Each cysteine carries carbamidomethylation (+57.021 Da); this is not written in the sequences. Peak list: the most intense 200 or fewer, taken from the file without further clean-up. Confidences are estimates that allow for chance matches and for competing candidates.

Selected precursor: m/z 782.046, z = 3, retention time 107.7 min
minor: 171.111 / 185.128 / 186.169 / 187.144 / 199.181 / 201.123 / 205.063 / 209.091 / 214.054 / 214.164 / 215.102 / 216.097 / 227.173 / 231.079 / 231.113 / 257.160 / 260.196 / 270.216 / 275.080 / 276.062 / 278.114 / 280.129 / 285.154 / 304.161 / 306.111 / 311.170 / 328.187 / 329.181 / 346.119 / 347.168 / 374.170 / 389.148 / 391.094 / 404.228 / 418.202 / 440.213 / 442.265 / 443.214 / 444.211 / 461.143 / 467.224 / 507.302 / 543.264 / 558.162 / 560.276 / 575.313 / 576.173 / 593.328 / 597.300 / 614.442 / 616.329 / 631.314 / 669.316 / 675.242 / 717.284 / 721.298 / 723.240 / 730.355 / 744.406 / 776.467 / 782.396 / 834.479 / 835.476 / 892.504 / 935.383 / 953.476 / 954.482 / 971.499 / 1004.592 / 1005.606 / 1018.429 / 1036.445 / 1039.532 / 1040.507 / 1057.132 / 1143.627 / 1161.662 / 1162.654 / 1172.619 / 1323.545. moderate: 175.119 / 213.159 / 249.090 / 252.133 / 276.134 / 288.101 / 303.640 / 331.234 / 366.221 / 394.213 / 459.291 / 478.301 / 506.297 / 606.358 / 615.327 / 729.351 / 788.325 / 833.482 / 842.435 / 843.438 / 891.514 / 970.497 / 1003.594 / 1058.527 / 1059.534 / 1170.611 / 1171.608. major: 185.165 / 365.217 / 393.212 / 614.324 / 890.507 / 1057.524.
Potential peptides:
- IVDDCGGAFTM(ox)GTIGGGIFQAIK 99%
Modified residues: oxidation on M11; Monoisotopic mass: 2343.1239 Da; Share of listed intensity explained: 27%; Bond coverage: 16 of 22; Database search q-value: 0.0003; Source protein: Mitochondrial import inner membrane translocase subunit Tim17-A (TIMM17A, Q99595); Observed mass: 2343.116 Da
Labelled peaks:
  185.17 a2
  186.17 a2 13C
  213.16 b2
  214.16 b2 13C
  260.20 y2
  275.08 int(CGG)
  276.13 int(GAF)
  285.15 int(IGGG)
  288.10 int(TM(ox)G-H2O)
  306.11 int(TM(ox)G)
  328.19 b3
  329.18 int(GTIG)
  331.23 y3
  346.12 int(CGGA)
  347.17 int(FQA)
  391.09 int(DDC)
  442.27 y4-NH3
  443.21 b4
  459.29 y4
  606.36 y5
  717.28 b7
  776.47 y7
  788.33 b8
  833.48 y8
  834.48 y8 13C
  835.48 y8 13C2
  890.51 y9
  891.51 y9 13C
  935.38 b9
  1003.59 y10
  1004.59 y10 13C
  1018.43 b10-H2O
  1036.45 b10
  1161.66 y12
  1323.55 b13-H2O

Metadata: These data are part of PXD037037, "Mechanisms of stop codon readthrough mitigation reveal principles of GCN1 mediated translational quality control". The study's record names Caenorhabditis elegans and Homo sapiens. Enzyme used for proteolysis: trypsin. The spectra come from Q Exactive HF, and fragmentation was by HCD.